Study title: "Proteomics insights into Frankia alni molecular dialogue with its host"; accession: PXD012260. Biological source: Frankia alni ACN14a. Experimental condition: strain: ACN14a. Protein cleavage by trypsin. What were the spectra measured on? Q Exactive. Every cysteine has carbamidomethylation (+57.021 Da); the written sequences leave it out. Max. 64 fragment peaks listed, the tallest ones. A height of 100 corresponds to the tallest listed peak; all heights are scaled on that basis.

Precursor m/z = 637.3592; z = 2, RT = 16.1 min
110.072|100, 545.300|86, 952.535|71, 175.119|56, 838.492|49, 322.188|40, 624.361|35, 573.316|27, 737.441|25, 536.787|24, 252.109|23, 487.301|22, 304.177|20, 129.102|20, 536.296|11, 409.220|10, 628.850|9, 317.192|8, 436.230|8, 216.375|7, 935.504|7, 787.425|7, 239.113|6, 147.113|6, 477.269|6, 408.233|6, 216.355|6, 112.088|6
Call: ALHNTLHAVAAR
Confidence in the match: 99%
PTMs: none; Matched intensity: 87%; Bonds covered: 8 of 11; From protein: DNA helicase (FRAAL5977, Q0RD71); Organism: Frankia alni; Precursor neutral mass: 1272.704 Da; Stretches of unproven order: A1-L2, A8-V9
Annotation:
110.072|100 (imm. H), 545.300|86 (y10(2+)), 952.535|71 (y9), 175.119|56 (y1), 838.492|49 (y8), 322.188|40 (b3), 624.361|35 (y6), 573.316|27 (?), 737.441|25 (y7), 536.787|24 (y10-NH3(2+)), 252.109|23 (int HN), 487.301|22 (y5), 304.177|20 (b3-H2O), 129.102|20 (?), 536.296|11 (y10-H2O(2+)), 409.220|10 (?), 628.850|9 (precursor-NH3(2+)), 317.192|8 (y3), 436.230|8 (b4), 216.375|7 (?), 935.504|7 (y9-NH3), 787.425|7 (b7), 239.113|6 (?), 147.113|6 (?), 477.269|6 (?), 408.233|6 (a4), 216.355|6 (?), 112.088|6 (imm. R-NH3)